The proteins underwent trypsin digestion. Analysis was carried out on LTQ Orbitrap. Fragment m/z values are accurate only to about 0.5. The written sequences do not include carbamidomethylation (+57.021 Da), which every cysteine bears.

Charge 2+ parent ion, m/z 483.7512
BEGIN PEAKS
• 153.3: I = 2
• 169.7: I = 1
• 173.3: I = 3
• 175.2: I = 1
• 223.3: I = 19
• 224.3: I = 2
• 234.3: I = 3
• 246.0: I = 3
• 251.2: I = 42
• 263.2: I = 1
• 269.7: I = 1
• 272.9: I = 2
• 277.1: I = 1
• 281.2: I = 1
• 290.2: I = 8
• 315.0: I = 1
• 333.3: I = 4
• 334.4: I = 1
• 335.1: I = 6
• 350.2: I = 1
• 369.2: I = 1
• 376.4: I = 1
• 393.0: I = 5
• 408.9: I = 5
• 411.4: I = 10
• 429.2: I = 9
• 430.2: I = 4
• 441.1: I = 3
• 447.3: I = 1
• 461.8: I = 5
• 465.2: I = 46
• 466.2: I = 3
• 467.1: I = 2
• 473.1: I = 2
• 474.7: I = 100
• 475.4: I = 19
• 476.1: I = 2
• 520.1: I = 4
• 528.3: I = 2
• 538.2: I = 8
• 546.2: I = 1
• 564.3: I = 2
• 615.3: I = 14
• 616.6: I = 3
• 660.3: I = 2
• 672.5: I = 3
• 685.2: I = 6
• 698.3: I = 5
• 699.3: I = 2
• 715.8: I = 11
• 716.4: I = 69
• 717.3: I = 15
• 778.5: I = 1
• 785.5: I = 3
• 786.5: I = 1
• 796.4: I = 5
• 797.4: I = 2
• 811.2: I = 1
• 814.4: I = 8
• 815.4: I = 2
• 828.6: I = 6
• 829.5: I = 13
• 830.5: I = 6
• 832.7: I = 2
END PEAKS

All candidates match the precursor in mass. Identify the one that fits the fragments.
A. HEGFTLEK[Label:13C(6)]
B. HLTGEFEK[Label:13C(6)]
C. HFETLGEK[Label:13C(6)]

Candidate B. The b and y ions that match come to 5 for A, 11 for B and 6 for C.

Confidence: confident, 99%
Peaks accounted for:
474.7	prec-H2O++
716.4	y_6+
251.2	b_2+
223.3	a_2+
717.3	y_6+ isotope
615.3	y_5+
829.5	y_7+
411.4	y_3-H2O+
429.2	y_3+
538.2	b_5+
814.4	b_7+
685.2	b_6+
830.5	y_7+ isotope
698.3	y_6-H2O+
796.4	b_7-H2O+
520.1	b_5-H2O+
815.4	b_7+ isotope
797.4	b_7-H2O+ isotope